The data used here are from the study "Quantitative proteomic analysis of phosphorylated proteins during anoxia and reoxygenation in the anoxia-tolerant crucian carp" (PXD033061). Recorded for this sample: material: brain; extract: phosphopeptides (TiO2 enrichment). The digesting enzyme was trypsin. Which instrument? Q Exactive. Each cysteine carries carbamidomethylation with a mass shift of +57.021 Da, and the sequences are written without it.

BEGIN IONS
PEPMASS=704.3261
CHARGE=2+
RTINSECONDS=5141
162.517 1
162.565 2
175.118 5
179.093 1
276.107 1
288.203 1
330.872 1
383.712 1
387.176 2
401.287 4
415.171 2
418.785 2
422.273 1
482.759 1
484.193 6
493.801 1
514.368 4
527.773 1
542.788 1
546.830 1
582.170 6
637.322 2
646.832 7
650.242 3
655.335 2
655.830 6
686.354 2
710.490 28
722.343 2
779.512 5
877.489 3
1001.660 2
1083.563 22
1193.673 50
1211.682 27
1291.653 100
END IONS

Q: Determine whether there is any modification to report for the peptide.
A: Yes, as follows: phosphorylation on S3 and phosphorylation on S5.

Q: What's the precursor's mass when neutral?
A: 1406.638 Da, found by subtracting 1.00728 from the m/z and multiplying the difference by 2.

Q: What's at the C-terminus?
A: Residue: arginine (R).

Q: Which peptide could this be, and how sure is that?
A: EPS[Phospho]HS[Phospho]PVLILR [0.99]

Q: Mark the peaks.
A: y1 at 175.118 | y2 at 288.203 | y3 at 401.287 | y4 at 514.368 | precursor-H3PO4^2 at 655.335 | y6 at 710.490 | y7-H3PO4 at 779.512 | y7 at 877.489 | y9-H3PO4 at 1083.563

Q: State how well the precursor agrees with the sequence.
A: Calc. m/z 704.3253, error +1.1 ppm.

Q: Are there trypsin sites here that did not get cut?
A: Zero missed sites.